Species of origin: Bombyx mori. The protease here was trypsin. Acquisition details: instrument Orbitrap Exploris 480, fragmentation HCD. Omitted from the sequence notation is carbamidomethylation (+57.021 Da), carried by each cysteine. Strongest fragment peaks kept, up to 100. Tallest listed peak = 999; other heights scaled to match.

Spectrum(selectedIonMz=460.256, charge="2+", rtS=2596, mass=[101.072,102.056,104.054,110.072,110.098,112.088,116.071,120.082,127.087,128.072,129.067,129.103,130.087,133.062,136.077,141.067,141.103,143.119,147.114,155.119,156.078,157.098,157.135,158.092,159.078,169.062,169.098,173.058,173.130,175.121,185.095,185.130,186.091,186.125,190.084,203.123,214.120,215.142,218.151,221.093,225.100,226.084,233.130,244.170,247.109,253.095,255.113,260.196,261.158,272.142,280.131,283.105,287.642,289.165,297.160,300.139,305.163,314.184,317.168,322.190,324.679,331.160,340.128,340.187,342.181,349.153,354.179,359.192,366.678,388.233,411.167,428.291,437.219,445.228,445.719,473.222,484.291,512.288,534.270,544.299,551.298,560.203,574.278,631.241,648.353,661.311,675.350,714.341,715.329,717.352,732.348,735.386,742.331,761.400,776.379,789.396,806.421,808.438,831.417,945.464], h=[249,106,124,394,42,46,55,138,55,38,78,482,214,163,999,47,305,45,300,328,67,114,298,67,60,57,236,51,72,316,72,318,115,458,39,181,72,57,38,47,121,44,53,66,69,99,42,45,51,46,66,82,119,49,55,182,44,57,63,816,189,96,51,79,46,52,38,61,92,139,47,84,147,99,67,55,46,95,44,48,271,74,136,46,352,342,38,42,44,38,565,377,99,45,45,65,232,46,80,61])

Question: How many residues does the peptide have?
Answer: 8 residues long.

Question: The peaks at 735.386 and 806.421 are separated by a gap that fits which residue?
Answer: The distance between the peaks is 71.035, which fits the residue mass of alanine (A), 71.037.

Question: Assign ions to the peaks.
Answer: 175.121 [y1 +R] | 289.165 [y2 +N] | 388.233 [y3 +V] | 551.298 [y4 +Y] | 648.353 [y5 +P] | 324.679 [y5++] | 735.386 [y6 +S] | 806.421 [y7 +A] | 185.130 [b2 +IA] | 158.092 [y1-NH3] | 534.270 [y4-NH3] | 359.192 [y6-H2O++] | 789.396 [y7-NH3] | 157.135 [a2] | 244.170 [a3] | 112.088 [imm. R-NH3] | 136.077 [imm. Y]

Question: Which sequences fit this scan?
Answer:
  IASPYVNR - almost certain